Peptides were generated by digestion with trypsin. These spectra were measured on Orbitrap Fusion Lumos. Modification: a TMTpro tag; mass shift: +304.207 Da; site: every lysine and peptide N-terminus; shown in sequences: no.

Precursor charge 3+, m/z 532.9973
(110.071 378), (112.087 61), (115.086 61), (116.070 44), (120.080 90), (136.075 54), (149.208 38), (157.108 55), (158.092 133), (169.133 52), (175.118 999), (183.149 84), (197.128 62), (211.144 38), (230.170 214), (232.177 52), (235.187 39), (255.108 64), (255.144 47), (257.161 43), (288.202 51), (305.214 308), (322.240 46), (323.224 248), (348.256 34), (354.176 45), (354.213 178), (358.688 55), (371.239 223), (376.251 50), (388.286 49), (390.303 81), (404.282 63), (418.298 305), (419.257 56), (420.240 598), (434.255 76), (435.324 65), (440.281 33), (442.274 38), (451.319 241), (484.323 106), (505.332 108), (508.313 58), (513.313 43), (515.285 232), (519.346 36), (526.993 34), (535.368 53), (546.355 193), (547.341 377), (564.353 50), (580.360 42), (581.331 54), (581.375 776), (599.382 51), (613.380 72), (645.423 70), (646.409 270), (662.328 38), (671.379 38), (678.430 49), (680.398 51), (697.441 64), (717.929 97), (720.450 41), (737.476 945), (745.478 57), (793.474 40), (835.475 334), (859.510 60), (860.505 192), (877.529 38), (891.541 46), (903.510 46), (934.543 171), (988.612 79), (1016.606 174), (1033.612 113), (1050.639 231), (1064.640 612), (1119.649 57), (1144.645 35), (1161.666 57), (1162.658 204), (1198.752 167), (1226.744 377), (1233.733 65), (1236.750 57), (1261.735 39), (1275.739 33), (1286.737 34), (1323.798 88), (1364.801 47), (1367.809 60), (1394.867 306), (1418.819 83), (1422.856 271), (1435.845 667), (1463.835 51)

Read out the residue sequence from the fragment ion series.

The precursor is at m/z 532.9973, its charge is 3+, and its neutral mass is 1595.970 Da.

Beginning at water plus a proton (19.018), read the y ions from the C-terminus:
y1 175.118: +156.100 = R
y3 371.239: +196.121 = maybe P + V; order not shown
y4 484.323: +113.084 = L/I
y5 581.375: +97.052 = P
y6 737.476: +156.101 = R
y? 1050.639: +313.163 = residues not identified by this step
Final y -> MH+: 546.34 = maybe E + L/I, after taking off the terminal +304.21; order not shown

The b ladder begins at 1.007 (a proton) and is read from the N-terminus:
b1 418.298: +417.291 = L/I with the terminal +304.21
b2 547.341: +129.043 = a gap consistent with E
b3 646.409: +99.068 = V
b4 745.478: +99.069 = V
b5 860.505: +115.027 = D
b6 1016.606: +156.101 = R
b8 1226.744: +210.138 = maybe L/I + P; order not shown
b9 1323.798: +97.054 = P
b10 1422.856: +99.058 = V
Remainder from the last b ion to MH+ minus water: 156.11 = R

Sequence with mass gaps: L<129.043>VVDRPLPVR. Read L as L or I.

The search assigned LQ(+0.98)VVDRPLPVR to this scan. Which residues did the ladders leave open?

Q(+0.98) accounts for the 129.043 gap (calc. 129.043).
Its calculated mass is 1595.968 Da, and the precursor gives 1595.970.

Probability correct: 99%
Fragment ions:
* 112.087 = imm(R-NH3)
* 157.108 = y1-H2O
* 158.092 = y1-NH3
* 169.133 = int PV-CO
* 175.118 = y1
* 183.149 = int PL-CO
* 197.128 = int PV
* 211.144 = int PL
* 257.161 = y2-NH3
* 305.214 = tag ion
* 354.213 = y3-NH3
* 371.239 = y3
* 390.303 = a1
* 418.298 = b1
* 484.323 = y4
* 519.346 = a2
* 526.993 = precursor-H2O 3+
* 547.341 = b2
* 564.353 = y5-NH3
* 581.375 = y5
* 646.409 = b3
* 720.450 = y6-NH3
* 737.476 = y6
* 745.478 = b4
* 835.475 = y7-NH3
* 860.505 = b5
* 934.543 = y8-NH3
* 988.612 = a6
* 1016.606 = b6
* 1033.612 = y9-NH3
* 1050.639 = y9
* 1161.666 = y10-H2O
* 1162.658 = y10-NH3
* 1198.752 = a8
* 1226.744 = b8
* 1323.798 = b9
* 1394.867 = a10
* 1422.856 = b10